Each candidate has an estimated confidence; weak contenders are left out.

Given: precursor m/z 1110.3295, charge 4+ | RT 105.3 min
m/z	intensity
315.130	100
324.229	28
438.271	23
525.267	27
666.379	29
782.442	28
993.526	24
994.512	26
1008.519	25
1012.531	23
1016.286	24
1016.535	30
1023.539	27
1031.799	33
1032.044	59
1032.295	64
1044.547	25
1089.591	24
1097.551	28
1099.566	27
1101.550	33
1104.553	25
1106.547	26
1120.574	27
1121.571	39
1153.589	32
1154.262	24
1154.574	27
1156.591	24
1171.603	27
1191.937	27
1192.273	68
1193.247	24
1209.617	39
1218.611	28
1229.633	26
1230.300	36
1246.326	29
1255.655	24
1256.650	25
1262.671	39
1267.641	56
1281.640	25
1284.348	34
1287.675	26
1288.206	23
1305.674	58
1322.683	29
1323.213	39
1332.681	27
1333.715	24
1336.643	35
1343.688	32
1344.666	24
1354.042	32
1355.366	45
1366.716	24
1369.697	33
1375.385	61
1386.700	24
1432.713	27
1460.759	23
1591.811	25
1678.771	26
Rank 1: NAEPLINLDVNNPDFKAGVM(ox)ALANLLQIQRHDDYLVM(ox)LK
Confidence: very likely
Lower-ranked matches: none
Precursor error: +1.4 ppm; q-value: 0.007; Protein's organism: Mus musculus; Neutral mass: 4437.289 Da; Residues the ladder does not order: N1-E3, P4-L5, V10-N12, P13-K16, A17-A21, L22-Q29, R30-D33, Y34-V36, M37-K39
Annotation: b3 at 315.13, y31^3 M+1 at 1192.27, y36^3 at 1375.39, y10 at 1305.67, y33^3 at 1267.64, y30^3 at 1153.59, y23^2 at 1322.68, int PLINLD at 666.38, y6 at 782.44, int PLI at 324.23, b21^2 at 1120.57, b5 at 525.27, y31^3 at 1191.94, y32^3 at 1229.63, y10-18 at 1287.68, y27^3 at 1044.55, b36^3 at 1344.67, b13-18 at 1386.70, int PLIN at 438.27

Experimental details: Sample: Mus musculus. Experimental condition: strain: NRAS-mutated mouse melanoma cells; material: cultured melanoma cells; medium: HAM F-12 with 10% fetal bovine serum; extract: anti-ARAF immunoprecipitation, on-bead tryptic digest. Proteins were cut into peptides with trypsin. The measurements used Q Exactive HF-X as the mass spectrometer and HCD for fragmentation.